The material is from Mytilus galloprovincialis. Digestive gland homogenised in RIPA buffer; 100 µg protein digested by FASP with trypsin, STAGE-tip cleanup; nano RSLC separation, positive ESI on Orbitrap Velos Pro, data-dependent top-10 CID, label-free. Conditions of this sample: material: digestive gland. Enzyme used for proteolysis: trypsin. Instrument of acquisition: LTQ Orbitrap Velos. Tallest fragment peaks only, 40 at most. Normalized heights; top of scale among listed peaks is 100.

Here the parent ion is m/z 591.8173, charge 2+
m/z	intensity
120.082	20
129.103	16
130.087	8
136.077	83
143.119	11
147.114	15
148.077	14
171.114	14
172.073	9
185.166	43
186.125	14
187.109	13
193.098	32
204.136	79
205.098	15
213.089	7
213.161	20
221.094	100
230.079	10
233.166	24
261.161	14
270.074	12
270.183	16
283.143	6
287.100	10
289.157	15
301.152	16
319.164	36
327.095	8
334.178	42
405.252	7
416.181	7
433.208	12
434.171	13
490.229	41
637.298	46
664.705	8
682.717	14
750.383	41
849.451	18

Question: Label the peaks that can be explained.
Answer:
immonium F: 120.082
y1-H2O: 129.103
y1-NH3: 130.087
immonium Y: 136.077
int. GL-CO: 143.119
y1: 147.114
int. GL: 171.114
int. GN: 172.073
int. LV-CO: 185.166
y2-H2O: 186.125
y2-NH3: 187.109
a2: 193.098
y2: 204.136
int. FG: 205.098
int. LV: 213.161
b2: 221.094
int. ND: 230.079
int. LF-CO: 233.166
int. LF: 261.161
int. GLV: 270.183
int. GND: 287.100
y3-H2O: 301.152
y3: 319.164
b3: 334.178
y4-NH3: 416.181
y4: 433.208
int. FGND: 434.171
y5: 490.229
y6: 637.298
y7: 750.383
y8: 849.451

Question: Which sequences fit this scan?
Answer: YGLVLFGNDGK
Assignment confidence: 99%
Other contenders: none found

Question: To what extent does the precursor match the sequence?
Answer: Theoretical m/z 591.8113; mass error +10.1 ppm.

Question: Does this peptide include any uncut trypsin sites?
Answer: No missed cleavages.